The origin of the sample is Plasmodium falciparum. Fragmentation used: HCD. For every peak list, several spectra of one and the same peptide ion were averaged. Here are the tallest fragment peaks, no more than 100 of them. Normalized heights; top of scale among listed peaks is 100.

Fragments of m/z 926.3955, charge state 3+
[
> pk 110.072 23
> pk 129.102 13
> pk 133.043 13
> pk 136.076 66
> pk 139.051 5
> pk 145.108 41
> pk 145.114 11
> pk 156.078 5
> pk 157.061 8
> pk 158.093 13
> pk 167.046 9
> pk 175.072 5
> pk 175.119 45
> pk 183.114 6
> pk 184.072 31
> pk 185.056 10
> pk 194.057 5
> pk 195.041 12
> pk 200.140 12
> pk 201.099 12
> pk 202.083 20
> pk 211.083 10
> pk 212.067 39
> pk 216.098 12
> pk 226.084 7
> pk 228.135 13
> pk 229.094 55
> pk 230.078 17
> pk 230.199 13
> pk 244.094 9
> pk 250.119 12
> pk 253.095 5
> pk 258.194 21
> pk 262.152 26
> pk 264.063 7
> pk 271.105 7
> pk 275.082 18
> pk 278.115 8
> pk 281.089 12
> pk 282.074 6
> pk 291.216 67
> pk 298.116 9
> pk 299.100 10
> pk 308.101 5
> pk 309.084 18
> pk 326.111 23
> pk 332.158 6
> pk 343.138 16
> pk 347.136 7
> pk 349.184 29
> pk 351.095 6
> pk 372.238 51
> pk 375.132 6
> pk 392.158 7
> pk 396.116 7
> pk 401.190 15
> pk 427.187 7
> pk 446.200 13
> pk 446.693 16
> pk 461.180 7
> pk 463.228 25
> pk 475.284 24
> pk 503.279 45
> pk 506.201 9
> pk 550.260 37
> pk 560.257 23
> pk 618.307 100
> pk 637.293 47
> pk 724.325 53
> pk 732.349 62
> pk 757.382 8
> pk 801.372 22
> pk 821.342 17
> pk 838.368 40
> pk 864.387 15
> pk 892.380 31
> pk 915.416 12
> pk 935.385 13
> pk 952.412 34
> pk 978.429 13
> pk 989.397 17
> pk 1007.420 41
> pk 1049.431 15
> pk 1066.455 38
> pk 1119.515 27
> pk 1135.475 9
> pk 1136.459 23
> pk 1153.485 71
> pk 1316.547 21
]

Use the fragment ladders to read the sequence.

The neutral mass calculated from the precursor m/z 926.3955 and charge 3+ is 2776.165 Da.

Series: y; read from: C-terminus; start: water plus a proton (19.018):
y1 175.119: +156.101 = R
y2 262.152: +87.033 = S
y3 349.184: +87.032 = S
y4 463.228: +114.044 = N
y5 550.260: +87.032 = S
y6 637.293: +87.033 = S
y7 724.325: +87.032 = S
y8 838.368: +114.043 = N
y9 952.412: +114.044 = N
y10 1066.455: +114.043 = N
y11 1153.485: +87.030 = S
y12 1316.547: +163.062 = Y
Difference between MH+ and the last y ion: 1460.62 = an open gap

Starting from a proton (1.007), the b series reads from the N-terminus:
b1 258.194: +257.187 = L/I with the terminal +144.10
b2 372.238: +114.044 = N
b3 503.279: +131.041 = M
b4 618.307: +115.028 = D
b5 732.349: +114.042 = N
b(n) 892.380: +160.031 = a gap that could be C + G
b(n) 1119.515: +227.135 = a gap that could be A + R, or L/I + N, or Q + V

Joining the ladders at b 1119.515 and y 1316.547: 342.12 = an open gap

Putting the steps together: (itraq4)-LNMDN[160.031][227.135][342.12]YSNNNSSSNSSR. This is not a full sequence. I and L are not distinguished.

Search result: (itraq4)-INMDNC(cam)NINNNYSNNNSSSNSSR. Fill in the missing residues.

C(cam) weighs 160.031, for the gap of 160.031.
NI weighs 227.127, for the gap of 227.135.
NNN weighs 342.129, for the gap of 342.12.
The peptide's calculated mass is 2776.165 Da.

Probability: 0.99
Fragment annotation:
y1: 175.119
y2: 262.152
y3: 349.184
y4: 463.228
y5: 550.260
y6: 637.293
y7: 724.325
y8: 838.368
y9: 952.412
y10: 1066.455
y11: 1153.485
y12: 1316.547
b1: 258.194
b2: 372.238
b3: 503.279
b4: 618.307
b5: 732.349
b6: 892.380
b8: 1119.515
y1-NH3: 158.093
y3-NH3: 332.158
y4-NH3: 446.200
y8-NH3: 821.342
y9-NH3: 935.385
y10-NH3: 1049.431
y11-H2O: 1135.475
y11-NH3: 1136.459
b7-NH3: 989.397
a1: 230.199
a3: 475.284
a6: 864.387
int(SS-H2O): 157.061
int(SS): 175.072
int(SN-H2O): 184.072
int(NI-CO): 200.140
int(NN-CO): 201.099
int(SN): 202.083
int(NI): 228.135
int(NN): 229.094
int(DN): 230.078
int(NY-CO): 250.119
int(NC(cam)): 275.082
int(NY): 278.115
int(NNN): 343.138
int(NNY): 392.158
int(NNNY): 506.201
imm. C(cam): 133.043
imm. Y: 136.076
whole tag: 145.108